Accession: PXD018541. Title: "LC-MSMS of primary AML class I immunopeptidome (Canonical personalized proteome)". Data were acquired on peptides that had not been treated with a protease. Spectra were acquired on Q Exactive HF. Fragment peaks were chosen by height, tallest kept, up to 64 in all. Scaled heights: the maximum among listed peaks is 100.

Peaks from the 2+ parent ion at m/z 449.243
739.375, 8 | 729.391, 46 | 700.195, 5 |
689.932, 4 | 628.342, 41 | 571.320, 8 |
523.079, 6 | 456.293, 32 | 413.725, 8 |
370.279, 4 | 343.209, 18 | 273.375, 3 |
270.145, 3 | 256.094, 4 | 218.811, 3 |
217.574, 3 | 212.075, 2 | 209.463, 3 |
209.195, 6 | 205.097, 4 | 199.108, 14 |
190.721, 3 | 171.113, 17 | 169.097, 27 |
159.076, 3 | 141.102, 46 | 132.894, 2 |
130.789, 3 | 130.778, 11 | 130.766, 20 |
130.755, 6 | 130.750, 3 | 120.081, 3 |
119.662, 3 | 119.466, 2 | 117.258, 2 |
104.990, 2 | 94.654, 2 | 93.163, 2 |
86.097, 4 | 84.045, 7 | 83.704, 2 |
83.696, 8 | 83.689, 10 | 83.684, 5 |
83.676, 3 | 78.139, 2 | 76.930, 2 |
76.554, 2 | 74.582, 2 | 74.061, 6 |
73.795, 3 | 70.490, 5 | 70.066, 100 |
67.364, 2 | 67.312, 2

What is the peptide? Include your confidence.
APTGDLPRA - 99%

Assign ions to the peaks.
immonium P	70.066
immonium T	74.061
immonium L/I	86.097
a(2)	141.102
internal TG	159.076
b(2)	169.097
internal PT-28	171.113
internal PT	199.108
b(3)	270.145
y(3)	343.209
y(8)^2	413.725
y(4)	456.293
y(5)	571.320
y(6)	628.342
y(7)	729.391

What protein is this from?
Proteasome subunit beta type-9 (PSMB9, P28065), residues 6 to 14.

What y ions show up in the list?
y3, y4, y5, y6, y7 and y8.

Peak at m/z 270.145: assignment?
The ion at m/z 270.145 is b(3), corresponding to the first 3 residues (APT), charge 1+.